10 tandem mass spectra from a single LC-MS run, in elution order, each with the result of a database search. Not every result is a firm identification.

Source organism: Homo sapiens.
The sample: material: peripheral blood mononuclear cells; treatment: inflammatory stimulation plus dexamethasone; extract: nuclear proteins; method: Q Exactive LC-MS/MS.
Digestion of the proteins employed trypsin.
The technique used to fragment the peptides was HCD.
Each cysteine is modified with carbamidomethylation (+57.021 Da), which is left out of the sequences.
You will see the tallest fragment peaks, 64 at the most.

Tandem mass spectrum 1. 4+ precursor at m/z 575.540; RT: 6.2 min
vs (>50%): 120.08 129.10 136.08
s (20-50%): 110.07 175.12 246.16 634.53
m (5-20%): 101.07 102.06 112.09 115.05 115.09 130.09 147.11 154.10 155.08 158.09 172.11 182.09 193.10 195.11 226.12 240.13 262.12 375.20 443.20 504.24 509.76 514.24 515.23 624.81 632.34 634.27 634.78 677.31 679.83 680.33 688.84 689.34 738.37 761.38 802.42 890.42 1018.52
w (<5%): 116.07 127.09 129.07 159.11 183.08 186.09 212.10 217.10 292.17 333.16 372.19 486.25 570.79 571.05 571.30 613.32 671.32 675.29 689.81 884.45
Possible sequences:
#1 QAFNAYKVQTEKEEKEEAR isolated at M+1 (high, 90%)
Elemental formula: C99H156N28O35 | Theoretical neutral mass: 2297.1288 Da
Annotation: a1 at 101.07, E immonium at 102.06, R-NH3 immonium at 112.09, F immonium at 120.08, Y immonium at 136.08, y1-NH3 at 158.09, a2 at 172.11, y1 at 175.12, b2-H2O at 182.09, b2-NH3 at 183.08, int(NA) at 186.09, y2 at 246.16, int(FN) at 262.12, int(YK) at 292.17, int(AFN) at 333.16, y6-H2O^2 at 372.19, y3 at 375.20, b4-H2O at 443.20, y4 at 504.24, y8^2 at 509.76, b5-H2O at 514.24, b5-NH3 at 515.23, precursor-H2O^4 at 570.79, precursor-H2O^4 M+1 at 571.05, precursor-H2O^4 M+2 at 571.30, y15^3 at 613.32, y10^2 at 624.81, y5 at 632.34, b6-H2O at 677.31, y11-H2O^2 at 679.83, y11-NH3^2 at 680.33, y11^2 at 688.84, y11^2 M+1 at 689.34, y12^2 at 738.37, y6 at 761.38, y13^2 at 802.42, y7 at 890.42, y8 at 1018.52

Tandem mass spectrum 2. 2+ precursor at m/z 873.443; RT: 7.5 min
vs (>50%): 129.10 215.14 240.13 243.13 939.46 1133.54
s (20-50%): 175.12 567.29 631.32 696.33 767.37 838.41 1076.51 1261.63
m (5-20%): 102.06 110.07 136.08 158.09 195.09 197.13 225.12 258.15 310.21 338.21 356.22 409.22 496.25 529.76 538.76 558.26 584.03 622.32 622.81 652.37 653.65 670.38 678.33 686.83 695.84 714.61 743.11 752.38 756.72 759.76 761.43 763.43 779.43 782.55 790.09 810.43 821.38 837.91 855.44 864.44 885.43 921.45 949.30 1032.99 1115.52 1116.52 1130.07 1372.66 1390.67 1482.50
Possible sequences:
#1 ELIEKGHTAAEASYAR (very high, 99%)
Elemental formula: C75H120N22O26 | Theoretical neutral mass: 1744.8744 Da
Annotation: a1 at 102.06, H immonium at 110.07, Y immonium at 136.08, y1-NH3 at 158.09, y1 at 175.12, int(GH) at 195.09, a2 at 215.14, b2-H2O at 225.12, int(EK-H2O) at 240.13, b2 at 243.13, int(EK) at 258.15, b3-H2O at 338.21, b3 at 356.22, y3 at 409.22, y4 at 496.25, y10-H2O^2 at 529.76, y10^2 at 538.76, y11-H2O^2 at 558.26, y5 at 567.29, y12^2 at 631.32, b6-H2O at 652.37, b6 at 670.38, y13-H2O^2 at 686.83, y13^2 at 695.84, y6 at 696.33, y14^2 at 752.38, y7 at 767.37, y8-NH3 at 821.38, y8 at 838.41, precursor-H2O^2 at 864.44, y9 at 939.46, y10 at 1076.51, y11-H2O at 1115.52, y11-NH3 at 1116.52, y11 at 1133.54, y12 at 1261.63, y13-H2O at 1372.66, y13 at 1390.67

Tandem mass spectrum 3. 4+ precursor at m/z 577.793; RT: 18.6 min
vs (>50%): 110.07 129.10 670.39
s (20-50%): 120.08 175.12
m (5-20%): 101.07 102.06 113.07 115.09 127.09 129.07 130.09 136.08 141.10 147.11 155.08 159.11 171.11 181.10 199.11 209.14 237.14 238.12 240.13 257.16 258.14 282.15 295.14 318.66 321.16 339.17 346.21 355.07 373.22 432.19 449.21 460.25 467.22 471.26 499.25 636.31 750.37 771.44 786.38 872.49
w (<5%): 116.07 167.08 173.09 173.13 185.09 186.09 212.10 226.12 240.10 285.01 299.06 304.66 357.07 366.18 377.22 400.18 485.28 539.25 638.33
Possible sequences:
#1 PTSNVHVSVAGSHSQAANFAAQK (high, 90%)
Elemental formula: C98H154N32O33 | Theoretical neutral mass: 2307.1356 Da
Annotation: Q immonium at 101.07, H immonium at 110.07, F immonium at 120.08, y1-H2O at 129.10, y1-NH3 at 130.09, y1 at 147.11, a2 at 171.11, b2-H2O at 181.10, b2 at 199.11, y2-H2O at 257.16, a3 at 258.14, b6^2 at 318.66, y3 at 346.21, b4 at 400.18, a5 at 471.26, b5 at 499.25, b6 at 636.31

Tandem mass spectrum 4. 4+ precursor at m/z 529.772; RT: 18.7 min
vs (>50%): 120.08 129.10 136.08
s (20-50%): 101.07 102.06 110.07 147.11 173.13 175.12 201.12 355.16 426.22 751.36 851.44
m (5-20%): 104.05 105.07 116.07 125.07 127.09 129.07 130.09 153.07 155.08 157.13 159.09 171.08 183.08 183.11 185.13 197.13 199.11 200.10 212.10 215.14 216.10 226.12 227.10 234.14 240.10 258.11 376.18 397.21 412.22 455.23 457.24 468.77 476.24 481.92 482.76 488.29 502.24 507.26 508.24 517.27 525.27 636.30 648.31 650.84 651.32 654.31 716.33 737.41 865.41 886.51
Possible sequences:
#1 TVKHGAGAEISTVNPEQYSK (very high, 99%)
Elemental formula: C91H146N26O32 | Theoretical neutral mass: 2115.0596 Da
Annotation: Q immonium at 101.07, E immonium at 102.06, H immonium at 110.07, int(GA) at 129.07, y1-H2O at 129.10, y1-NH3 at 130.09, Y immonium at 136.08, y1 at 147.11, a2 at 173.13, b2-H2O at 183.11, y3^2 at 199.11, int(AGA) at 200.10, b2 at 201.12, int(NP) at 212.10, int(PE) at 227.10, y2 at 234.14, int(EQ-H2O) at 240.10, int(EQ) at 258.11, int(PEQ) at 355.16, y6^2 at 376.18, y3 at 397.21, b9^2 at 426.22, b10^2 at 482.76, y4-H2O at 507.26, y4-NH3 at 508.24, b11-H2O^2 at 517.27, y4 at 525.27, y5-H2O at 636.30, y5 at 654.31, y6 at 751.36, b9 at 851.44, y7 at 865.41

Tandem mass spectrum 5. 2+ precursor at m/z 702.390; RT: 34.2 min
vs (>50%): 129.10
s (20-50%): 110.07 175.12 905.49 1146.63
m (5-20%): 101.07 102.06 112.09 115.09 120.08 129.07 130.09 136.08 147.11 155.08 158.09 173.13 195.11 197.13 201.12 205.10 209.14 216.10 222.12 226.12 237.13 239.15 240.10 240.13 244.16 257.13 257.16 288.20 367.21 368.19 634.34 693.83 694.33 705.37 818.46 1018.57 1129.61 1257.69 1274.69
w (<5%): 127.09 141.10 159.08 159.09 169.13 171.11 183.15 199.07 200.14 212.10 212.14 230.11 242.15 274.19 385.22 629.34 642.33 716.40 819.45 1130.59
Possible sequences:
#1 KQQISLATQMVR isolated at M+1 (high, 90%)
Elemental formula: C59H107N19O18S | Theoretical neutral mass: 1401.7762 Da
Annotation: Q immonium at 101.07, R-NH3 immonium at 112.09, y1-NH3 at 158.09, y1 at 175.12, b2-H2O at 239.15, b2-NH3 at 240.13, b2 at 257.16, y2 at 274.19, b3-H2O at 367.21, b3-NH3 at 368.19, b3 at 385.22, y11-NH3^2 at 629.34, y5 at 634.34, y6 at 705.37, y7 at 818.46, y8 at 905.49, y9 at 1018.57, b10 at 1129.61, y10 at 1146.63, y11 at 1274.69

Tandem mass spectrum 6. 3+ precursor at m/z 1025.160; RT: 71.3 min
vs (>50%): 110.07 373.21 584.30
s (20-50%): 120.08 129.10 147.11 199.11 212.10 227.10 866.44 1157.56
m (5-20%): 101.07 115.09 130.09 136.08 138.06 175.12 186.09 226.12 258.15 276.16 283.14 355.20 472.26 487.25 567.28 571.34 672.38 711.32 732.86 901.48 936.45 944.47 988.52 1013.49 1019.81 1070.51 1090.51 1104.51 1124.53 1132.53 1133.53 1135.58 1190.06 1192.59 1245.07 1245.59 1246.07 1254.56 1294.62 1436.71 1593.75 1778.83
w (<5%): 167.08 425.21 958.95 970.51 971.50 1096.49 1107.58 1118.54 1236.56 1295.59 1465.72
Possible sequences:
#1 RPFAVTTQSFGSNAEGQHSGFGPQPNPEK isolated at M+1 (high, 90%)
Elemental formula: C134H198N40O44 | Theoretical neutral mass: 3071.4486 Da
Annotation: Q immonium at 101.07, H immonium at 110.07, F immonium at 120.08, y1-H2O at 129.10, y1-NH3 at 130.09, y1 at 147.11, int(NA) at 186.09, int(PE-CO) at 199.11, int(PN) at 212.10, int(PQ) at 226.12, int(PE) at 227.10, y2-H2O at 258.15, y2 at 276.16, int(GPQ) at 283.14, y3-H2O at 355.20, y3 at 373.21, y8-NH3^2 at 425.21, b4 at 472.26, y4 at 487.25, y5-NH3 at 567.28, b5 at 571.34, y5 at 584.30, b6 at 672.38, b14^2 at 732.86, y8 at 866.44, b8 at 901.48, b9-H2O at 970.51, b9-NH3 at 971.50, b9 at 988.52, y9 at 1013.49, y10 at 1070.51, a10 at 1107.58, b22^2 at 1132.53, b10 at 1135.58, y11 at 1157.56, b11 at 1192.59, b24-NH3^2 at 1236.56, b24^2 at 1245.07, y12 at 1294.62, b15 at 1593.75, b17 at 1778.83

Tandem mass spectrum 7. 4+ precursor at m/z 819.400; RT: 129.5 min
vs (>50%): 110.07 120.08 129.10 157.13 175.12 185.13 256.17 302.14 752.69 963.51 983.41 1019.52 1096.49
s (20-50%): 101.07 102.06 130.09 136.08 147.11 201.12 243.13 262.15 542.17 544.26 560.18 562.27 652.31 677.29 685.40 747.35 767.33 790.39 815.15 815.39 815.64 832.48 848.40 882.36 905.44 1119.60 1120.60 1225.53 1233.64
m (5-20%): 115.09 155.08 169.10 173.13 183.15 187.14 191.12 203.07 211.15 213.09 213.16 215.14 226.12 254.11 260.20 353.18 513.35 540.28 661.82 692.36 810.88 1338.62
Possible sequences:
#1 RFTVTIGEDEREFDKENEVFRDWNSR (high, 90%)
Elemental formula: C142H212N42O48 | Theoretical neutral mass: 3273.5439 Da
Annotation: E immonium at 102.06, F immonium at 120.08, y1 at 175.12, y2 at 262.15, y8^2 at 540.28, y4-H2O at 544.26, y4 at 562.27, y10^2 at 661.82, y17^3 at 752.69, y12^2 at 790.39, precursor-NH3^4 at 815.15, y6-H2O at 815.39, b14^2 at 848.40, b9 at 1019.52

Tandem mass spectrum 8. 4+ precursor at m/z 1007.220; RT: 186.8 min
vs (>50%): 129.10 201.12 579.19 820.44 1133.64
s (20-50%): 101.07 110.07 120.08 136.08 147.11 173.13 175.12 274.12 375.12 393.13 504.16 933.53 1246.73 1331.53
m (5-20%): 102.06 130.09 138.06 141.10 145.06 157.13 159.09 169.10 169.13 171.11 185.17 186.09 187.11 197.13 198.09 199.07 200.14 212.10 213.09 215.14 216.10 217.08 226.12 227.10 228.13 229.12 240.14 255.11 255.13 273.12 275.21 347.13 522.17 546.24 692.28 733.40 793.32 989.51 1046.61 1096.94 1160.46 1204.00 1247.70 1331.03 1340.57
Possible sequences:
#1 EYTEGLTEAKEDDDGDHSSLQSGQSVISLLSSEELKK isolated at M+1 (low, 55%)
#2 EYTEGLTEAKEDDDGDHSSLQSGQ[+0.9840]SVISLLSSEELKK (very low, 20%)
#3 EYTEGLTEAKEDDDGDHSSLQ[+0.9840]SGQSVISLLSSEELKK (very low, 15%)
Annotation (best match): Q immonium at 101.07, a1 at 102.06, H immonium at 110.07, y1-H2O at 129.10, y1-NH3 at 130.09, Y immonium at 136.08, y1 at 147.11, int(QSG-H2O) at 255.11, int(QSG) at 273.12, y2 at 275.21, y6 at 733.40, y7 at 820.44, y8 at 933.53, y9 at 1046.61, y10 at 1133.64, y11 at 1246.73, b25^2 at 1340.57

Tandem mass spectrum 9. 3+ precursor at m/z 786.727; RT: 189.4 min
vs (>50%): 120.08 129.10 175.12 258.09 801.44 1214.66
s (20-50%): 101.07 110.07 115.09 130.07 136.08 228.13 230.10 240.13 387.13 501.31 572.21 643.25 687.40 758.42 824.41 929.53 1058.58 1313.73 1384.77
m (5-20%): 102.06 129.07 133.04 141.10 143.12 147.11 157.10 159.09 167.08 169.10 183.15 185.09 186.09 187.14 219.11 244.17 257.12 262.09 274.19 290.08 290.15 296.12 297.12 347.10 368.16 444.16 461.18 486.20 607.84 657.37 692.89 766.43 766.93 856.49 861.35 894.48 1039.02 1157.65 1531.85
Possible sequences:
#1 [+42.0106]-AAPCEGQAFAVGVEKNWGAVVR (very high, 99%)
Elemental formula: C104H160N30O31S | Theoretical neutral mass: 2357.1587 Da
Annotation: Q immonium at 101.07, E immonium at 102.06, F immonium at 120.08, int(GA) at 129.07, C(cam) immonium at 133.04, int(AP-CO) at 141.10, a2 at 157.10, W immonium at 159.09, b2-H2O at 167.08, int(AP) at 169.10, y1 at 175.12, b2 at 185.09, int(GQ) at 186.09, int(AF) at 219.11, int(AVG) at 228.13, int(PC-CO) at 230.10, int(GQA) at 257.12, int(PC) at 258.09, int(CE-CO) at 262.09, y2 at 274.19, int(CE) at 290.08, int(AFA) at 290.15, int(CEG) at 347.10, int(PCE) at 387.13, int(PCEG) at 444.16, y5 at 501.31, int(PCEGQ) at 572.21, y11^2 at 607.84, int(PCEGQA) at 643.25, y12^2 at 657.37, y6 at 687.40, y13^2 at 692.89, y14^2 at 766.43, y14^2 M+1 at 766.93, y7 at 801.44, y17^2 at 894.48, y8 at 929.53, y19^2 at 1039.02, y9 at 1058.58, y10 at 1157.65, y11 at 1214.66, y12 at 1313.73, y13 at 1384.77, y14 at 1531.85

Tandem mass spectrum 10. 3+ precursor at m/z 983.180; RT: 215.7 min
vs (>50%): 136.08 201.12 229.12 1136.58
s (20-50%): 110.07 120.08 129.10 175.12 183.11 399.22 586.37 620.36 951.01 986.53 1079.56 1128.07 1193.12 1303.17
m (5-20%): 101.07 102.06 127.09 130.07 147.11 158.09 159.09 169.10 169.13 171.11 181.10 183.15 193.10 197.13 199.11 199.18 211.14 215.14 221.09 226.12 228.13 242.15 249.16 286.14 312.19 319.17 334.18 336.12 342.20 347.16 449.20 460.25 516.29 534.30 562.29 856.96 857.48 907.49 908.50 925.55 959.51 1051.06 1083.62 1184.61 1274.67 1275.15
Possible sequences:
#1 DLLGYLNGEASTSASIDRSAPLEIGLQR isolated at M+1 (high, 90%)
Elemental formula: C126H208N36O45 | Theoretical neutral mass: 2945.5094 Da
Annotation: Q immonium at 101.07, E immonium at 102.06, Y immonium at 136.08, y1-NH3 at 158.09, int(AP) at 169.10, int(LG) at 171.11, y1 at 175.12, int(PL-CO) at 183.15, int(GY-CO) at 193.10, a2 at 201.12, int(PL) at 211.14, int(GY) at 221.09, int(LN) at 228.13, b2 at 229.12, int(LQ) at 242.15, int(LGY) at 334.18, b3 at 342.20, int(ASTS) at 347.16, b4 at 399.22, a5 at 534.30, b5 at 562.29, y5 at 586.37, y11^2 at 620.36, y16^2 at 856.96, y17^2 at 907.49, y8 at 925.55, y18^2 at 951.01, y19^2 at 986.53, y20^2 at 1051.06, y21^2 at 1079.56, y10 at 1083.62, y22-NH3^2 at 1128.07, y22^2 at 1136.58, y23-NH3^2 at 1184.61, y23^2 at 1193.12, y24^2 at 1274.67, y25^2 at 1303.17